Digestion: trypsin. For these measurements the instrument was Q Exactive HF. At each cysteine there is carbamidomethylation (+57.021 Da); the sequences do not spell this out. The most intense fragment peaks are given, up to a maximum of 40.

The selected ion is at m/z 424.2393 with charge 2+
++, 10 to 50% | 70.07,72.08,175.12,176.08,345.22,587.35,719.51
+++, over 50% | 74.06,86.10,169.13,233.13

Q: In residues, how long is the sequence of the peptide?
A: Peptide length = 7 residues.

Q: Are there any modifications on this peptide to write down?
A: Yes, the peptide carries oxidation on M1.

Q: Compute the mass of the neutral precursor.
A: Mass (neutral) 846.464 Da, computed as (m/z − 1.00728) × 2.

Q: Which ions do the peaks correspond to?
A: 175.12 is y1 +R, 345.22 is y3 +GL, 587.35 is y5 +EL, 233.13 is a2, 86.10 is Imm-L/I

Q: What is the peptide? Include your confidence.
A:
1. M(+15.99)IELGLR (confidence 95%)

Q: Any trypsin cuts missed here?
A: There are none.

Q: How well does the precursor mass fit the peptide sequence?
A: The computed m/z is 424.2389; the error is therefore +0.9 ppm.

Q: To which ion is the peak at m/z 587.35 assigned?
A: m/z: 587.35 | Ion: y5 | Description: the last 5 residues (ELGLR), charge 1+

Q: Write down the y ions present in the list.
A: y1, y3 and y5.